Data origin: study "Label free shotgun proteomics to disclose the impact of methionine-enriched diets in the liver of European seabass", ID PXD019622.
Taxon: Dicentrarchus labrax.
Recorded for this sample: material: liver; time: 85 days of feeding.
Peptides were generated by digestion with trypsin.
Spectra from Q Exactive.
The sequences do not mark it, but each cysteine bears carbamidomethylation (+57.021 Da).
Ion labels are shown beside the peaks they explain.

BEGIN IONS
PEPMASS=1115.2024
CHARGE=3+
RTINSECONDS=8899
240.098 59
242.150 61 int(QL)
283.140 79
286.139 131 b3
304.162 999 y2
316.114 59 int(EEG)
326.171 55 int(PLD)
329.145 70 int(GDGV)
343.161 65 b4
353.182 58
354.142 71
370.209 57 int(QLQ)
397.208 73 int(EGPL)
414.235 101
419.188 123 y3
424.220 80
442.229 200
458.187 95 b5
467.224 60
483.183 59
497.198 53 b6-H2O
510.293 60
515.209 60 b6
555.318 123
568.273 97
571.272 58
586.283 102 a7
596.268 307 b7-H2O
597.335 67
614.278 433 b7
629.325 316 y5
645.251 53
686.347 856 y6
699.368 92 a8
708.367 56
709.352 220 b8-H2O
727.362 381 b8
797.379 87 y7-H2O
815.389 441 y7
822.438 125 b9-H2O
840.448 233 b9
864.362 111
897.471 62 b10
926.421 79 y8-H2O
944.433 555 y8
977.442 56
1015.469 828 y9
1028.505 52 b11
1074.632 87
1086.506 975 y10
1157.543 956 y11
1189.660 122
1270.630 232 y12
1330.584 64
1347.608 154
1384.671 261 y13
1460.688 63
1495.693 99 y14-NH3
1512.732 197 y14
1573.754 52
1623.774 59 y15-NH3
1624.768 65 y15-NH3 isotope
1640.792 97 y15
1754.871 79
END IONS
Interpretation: GDLGDGVIIGMSSMEQLQQNLAAAEEGPLDER (confidence 0.99)
Modified residues: none
Intensity explained: 83%
Cleavages seen: 22 of 31
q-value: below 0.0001
Taxon: Dicentrarchus labrax